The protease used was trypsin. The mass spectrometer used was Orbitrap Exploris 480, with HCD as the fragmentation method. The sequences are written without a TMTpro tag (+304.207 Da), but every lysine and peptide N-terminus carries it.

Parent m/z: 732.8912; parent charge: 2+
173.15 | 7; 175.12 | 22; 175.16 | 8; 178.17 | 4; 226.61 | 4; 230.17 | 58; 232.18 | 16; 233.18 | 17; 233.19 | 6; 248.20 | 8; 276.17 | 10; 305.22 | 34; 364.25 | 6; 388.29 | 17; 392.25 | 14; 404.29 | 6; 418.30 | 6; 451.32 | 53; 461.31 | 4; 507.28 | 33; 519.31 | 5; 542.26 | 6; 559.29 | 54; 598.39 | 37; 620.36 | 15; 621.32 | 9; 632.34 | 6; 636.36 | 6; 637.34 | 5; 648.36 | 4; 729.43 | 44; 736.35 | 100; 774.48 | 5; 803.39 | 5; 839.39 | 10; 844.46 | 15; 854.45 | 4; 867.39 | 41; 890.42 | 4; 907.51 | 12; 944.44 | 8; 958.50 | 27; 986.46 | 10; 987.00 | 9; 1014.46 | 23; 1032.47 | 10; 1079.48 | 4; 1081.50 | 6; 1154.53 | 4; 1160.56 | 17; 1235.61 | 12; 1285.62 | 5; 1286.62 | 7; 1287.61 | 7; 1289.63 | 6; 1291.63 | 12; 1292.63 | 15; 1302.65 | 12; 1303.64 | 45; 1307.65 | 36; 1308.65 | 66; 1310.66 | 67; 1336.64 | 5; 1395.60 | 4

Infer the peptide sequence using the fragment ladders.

The precursor, m/z 732.8912 with charge state 2+, has neutral mass 1463.768 Da.

The y series is read from the C-terminus and starts from water plus a proton (19.018):
y1 451.32: +432.30 = K(+304.21)
y2 598.39: +147.07 = F
y3 729.43: +131.04 = M
y4 844.46: +115.03 = D
y5 958.50: +114.04 = N
Between the last y ion and the whole peptide (MH+): 506.28 = a gap, perhaps A + M, or C + V, or D + S, after taking off the terminal +304.21

b series read N-terminus first; origin at a proton (1.007):
b1 392.25: +391.24 = S with the terminal +304.21
b2 507.28: +115.03 = D
b3 621.32: +114.04 = N
b4 736.35: +115.03 = D
b5 867.39: +131.04 = M
b6 1014.46: +147.07 = F
Step from the last b ion to MH+ less water: 432.30 = K(+304.21)

The peptide SDNDMFK is the match, with a theoretical mass of 1463.758 Da.

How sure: very strong
Peak labels:
tag ion	305.22
a1	364.25
b1	392.25
y1	451.32
b2	507.28
y2	598.39
b3	621.32
y3	729.43
b4	736.35
a5	839.39
y4	844.46
b5	867.39
y5	958.50
a6	986.46
b6	1014.46